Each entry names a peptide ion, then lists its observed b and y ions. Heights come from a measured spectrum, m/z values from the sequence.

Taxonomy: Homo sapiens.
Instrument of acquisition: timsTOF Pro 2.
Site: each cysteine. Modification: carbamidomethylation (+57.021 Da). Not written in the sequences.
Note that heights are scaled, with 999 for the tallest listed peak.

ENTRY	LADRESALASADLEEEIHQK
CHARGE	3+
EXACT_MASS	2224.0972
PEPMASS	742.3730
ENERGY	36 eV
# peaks
372.188;805 (b7²⁺)|392.203;420 (y6²⁺)
412.230;983 (y3)|428.730;270 (b8²⁺)
456.257;424 (b4)|456.725;329 (y7²⁺)
464.248;361 (b9²⁺)|507.764;511 (b10²⁺)
513.267;380 (y8²⁺)|525.314;361 (y4)
570.780;301 (y9²⁺)|600.796;353 (b12²⁺)
649.815;714 (y11²⁺)|654.357;373 (y5)
672.331;400 (b6)|685.333;293 (y12²⁺)
721.860;412 (b14²⁺)|741.875;503 (y13²⁺)
743.368;999 (b7)|777.394;595 (y14²⁺)
783.400;460 (y6)|820.910;503 (y15²⁺)
850.902;357 (b16²⁺)|856.452;611 (b8)
912.442;587 (y7)|927.489;353 (b9)
975.974;420 (b18²⁺)|1014.521;321 (b10)
1025.526;285 (y8)|1040.003;313 (b19²⁺)
1056.514;452 (y19²⁺)|1085.559;202 (b11)
1140.553;278 (y9)|1200.585;321 (b12)
1211.590;210 (y10)|1298.622;448 (y11)
1313.670;131 (b13)

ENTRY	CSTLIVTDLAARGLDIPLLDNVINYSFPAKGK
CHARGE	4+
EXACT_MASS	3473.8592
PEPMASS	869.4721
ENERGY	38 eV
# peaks
349.118;706 (b3)|500.319;661 (y5)
674.354;548 (b6)|783.420;526 (y14²⁺)
850.456;661 (b16²⁺)|888.488;766 (y16²⁺)
890.429;353 (b8)|1011.526;98 (y9)
1074.550;999 (b10)|1124.610;601 (y10)
1452.748;285 (y13)|1614.406;68 (y30²⁺)

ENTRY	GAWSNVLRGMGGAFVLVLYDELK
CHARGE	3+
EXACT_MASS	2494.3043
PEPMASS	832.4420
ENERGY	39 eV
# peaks
389.239;121 (y3)|402.177;296 (b4)
440.245;417 (y7²⁺)|504.266;146 (y4)
516.220;76 (b5)|536.771;347 (b10²⁺)
546.321;204 (y9²⁺)|565.282;398 (b11²⁺)
593.793;344 (b12²⁺)|615.289;150 (b6)
619.855;541 (y10²⁺)|629.311;999 (b13²⁺)
667.330;643 (y5)|702.846;547 (b14²⁺)
712.395;379 (y13²⁺)|728.373;159 (b7)
752.380;356 (b15²⁺)|780.414;531 (y6)
808.922;280 (b16²⁺)|858.456;286 (b17²⁺)
879.482;859 (y7)|884.474;420 (b8)
884.477;210 (y16²⁺)|941.019;264 (y17²⁺)
941.495;356 (b9)|992.566;506 (y8)
1047.574;353 (y19²⁺)|1072.536;223 (b10)
1091.090;401 (y20²⁺)|1091.635;305 (y9)
1118.565;264 (b21²⁺)|1129.557;185 (b11)
1184.130;264 (y21²⁺)|1186.579;239 (b12)
1238.703;143 (y10)|1257.616;95 (b13)
1309.740;347 (y11)|1404.684;32 (b14)
1423.783;76 (y13)|1616.837;172 (b16)

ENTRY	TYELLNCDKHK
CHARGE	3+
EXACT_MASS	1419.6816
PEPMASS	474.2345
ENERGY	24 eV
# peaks
265.118;494 (b2)|284.172;382 (y2)
394.161;355 (b3)|401.187;883 (y6²⁺)
412.267;247 (y3)|457.729;405 (y7²⁺)
507.245;363 (b4)|514.271;131 (y8²⁺)
527.294;397 (y4)|578.793;390 (y9²⁺)
660.324;999 (y10²⁺)|687.324;351 (y5)
801.367;876 (y6)|914.451;625 (y7)
1027.535;228 (y8)

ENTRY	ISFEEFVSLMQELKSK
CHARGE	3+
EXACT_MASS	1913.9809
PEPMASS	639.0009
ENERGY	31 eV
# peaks
362.240;523 (y3)|475.324;463 (y4)
532.294;626 (y9²⁺)|581.829;541 (y10²⁺)
604.366;999 (y5)|606.277;554 (b5)
655.363;957 (y11²⁺)|719.884;692 (y12²⁺)
732.425;463 (y6)|753.345;541 (b6)
784.405;536 (y13²⁺)|852.414;409 (b7)
857.940;554 (y14²⁺)|863.466;283 (y7)
901.456;710 (y15²⁺)|939.446;138 (b8)
976.550;120 (y8)|1063.582;433 (y9)
1162.650;445 (y10)|1309.718;427 (y11)
1567.804;54 (y13)

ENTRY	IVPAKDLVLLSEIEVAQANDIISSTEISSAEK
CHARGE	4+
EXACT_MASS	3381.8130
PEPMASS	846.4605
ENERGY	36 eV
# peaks
276.155;575 (y2)|347.193;726 (y3)
434.225;474 (y4)|519.751;490 (y10²⁺)
521.257;449 (y5)|531.850;616 (b10²⁺)
576.293;126 (y11²⁺)|624.372;611 (b6)
634.341;368 (y6)|639.887;717 (b12²⁺)
690.349;691 (y13²⁺)|696.429;404 (b13²⁺)
737.456;293 (b7)|760.950;318 (b14²⁺)
763.383;999 (y7)|782.889;656 (y15²⁺)
810.485;500 (b15²⁺)|836.524;313 (b8)
846.003;439 (b16²⁺)|864.431;782 (y8)
882.437;484 (y17²⁺)|910.032;419 (b17²⁺)
931.971;50 (y18²⁺)|949.608;343 (b9)
951.463;701 (y9)|996.492;429 (y19²⁺)
1038.495;479 (y10)|1053.034;96 (y20²⁺)
1060.086;494 (b20²⁺)|1062.692;313 (b10)
1116.628;565 (b21²⁺)|1117.555;429 (y21²⁺)
1151.579;358 (y11)|1161.071;247 (y22²⁺)
1264.663;217 (y12)|1278.767;303 (b12)
1310.726;383 (b25²⁺)|1379.690;232 (y13)